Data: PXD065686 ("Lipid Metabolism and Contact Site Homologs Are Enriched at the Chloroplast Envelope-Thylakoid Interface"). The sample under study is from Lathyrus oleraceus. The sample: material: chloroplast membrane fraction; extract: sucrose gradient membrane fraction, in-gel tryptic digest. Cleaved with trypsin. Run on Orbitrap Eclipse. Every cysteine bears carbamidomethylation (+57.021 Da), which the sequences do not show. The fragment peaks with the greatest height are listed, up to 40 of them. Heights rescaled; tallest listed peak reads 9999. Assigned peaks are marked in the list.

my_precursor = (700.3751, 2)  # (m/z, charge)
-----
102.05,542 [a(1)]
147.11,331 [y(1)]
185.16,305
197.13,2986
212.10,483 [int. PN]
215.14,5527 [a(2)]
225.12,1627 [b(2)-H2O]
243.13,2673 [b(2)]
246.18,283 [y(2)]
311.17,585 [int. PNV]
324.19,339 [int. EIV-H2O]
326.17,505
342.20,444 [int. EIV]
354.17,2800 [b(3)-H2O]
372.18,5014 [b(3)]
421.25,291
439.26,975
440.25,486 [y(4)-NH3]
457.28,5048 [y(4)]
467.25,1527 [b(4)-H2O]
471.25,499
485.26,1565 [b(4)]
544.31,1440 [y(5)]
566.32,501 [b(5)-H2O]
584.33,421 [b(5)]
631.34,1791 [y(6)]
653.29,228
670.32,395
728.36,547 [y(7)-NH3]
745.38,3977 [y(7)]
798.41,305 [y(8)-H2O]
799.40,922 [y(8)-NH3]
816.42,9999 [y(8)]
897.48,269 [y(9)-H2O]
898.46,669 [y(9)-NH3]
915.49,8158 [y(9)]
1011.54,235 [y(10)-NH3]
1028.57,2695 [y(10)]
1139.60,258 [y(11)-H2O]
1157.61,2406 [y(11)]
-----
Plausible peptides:
- EIEIVANSSPNVK (prob. 0.99)
Chemical formula: C60H102N16O22 | Precursor error: +0.1 ppm | Precursor neutral mass: 1398.736 Da | Residues the ladder does not order: E1-I2, P10-N11